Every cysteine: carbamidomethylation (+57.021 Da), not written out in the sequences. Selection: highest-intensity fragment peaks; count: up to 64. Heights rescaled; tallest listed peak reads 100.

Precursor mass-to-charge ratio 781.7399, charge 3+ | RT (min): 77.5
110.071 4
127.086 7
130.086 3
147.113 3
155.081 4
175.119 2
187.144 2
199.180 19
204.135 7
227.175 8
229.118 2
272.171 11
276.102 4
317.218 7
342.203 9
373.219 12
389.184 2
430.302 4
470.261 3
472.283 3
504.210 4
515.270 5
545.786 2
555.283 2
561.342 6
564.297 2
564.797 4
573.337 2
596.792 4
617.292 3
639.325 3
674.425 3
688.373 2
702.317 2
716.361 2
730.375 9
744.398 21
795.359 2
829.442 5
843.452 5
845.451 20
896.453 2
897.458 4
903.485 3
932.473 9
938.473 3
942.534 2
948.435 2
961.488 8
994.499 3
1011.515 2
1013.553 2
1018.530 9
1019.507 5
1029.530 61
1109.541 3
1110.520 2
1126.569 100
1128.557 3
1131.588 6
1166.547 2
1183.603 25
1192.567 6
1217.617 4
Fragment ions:
y1 175.119
y2 272.171
y3 373.219
y4 472.283
y5 573.337
y7 744.398
y8 845.451
y9 932.473
y10 1029.530
y10 2+ 515.270
y11 1126.569
y12 1183.603
b2 227.175
b3 342.203
b6 730.375
b7 843.452
b8 942.534
b9 1013.553
b11 1217.617
y10-H2O 1011.515
y11-NH3 1109.541
y11-NH3 2+ 555.283
a2 199.180
GP-CO internal 127.086
GP internal 155.081
ID internal 229.118
QM[+15.9949] internal 276.102
LQM[+15.9949] internal 389.184
IDLQ internal 470.261
DLQM[+15.9949] internal 504.210
Match: LIDLQM[+15.9949]IVAM[+15.9949]GPPSTGNTVTPR (confident, 99%)
Mods: oxidation on M6 and oxidation on M10; Molecular formula: C100H171N27O33S2; Calculated mass: 2342.1974 Da; Explained intensity: 74%; Bonds covered: 17 of 21; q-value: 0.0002; Taxon: Drosophila melanogaster

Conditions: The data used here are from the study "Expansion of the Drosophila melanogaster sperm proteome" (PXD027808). The biological source of the sample is Drosophila melanogaster. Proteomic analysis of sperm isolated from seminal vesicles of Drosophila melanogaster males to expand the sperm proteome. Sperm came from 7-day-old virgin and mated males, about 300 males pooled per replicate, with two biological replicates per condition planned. Digested with trypsin. The peptides were measured on Q Exactive.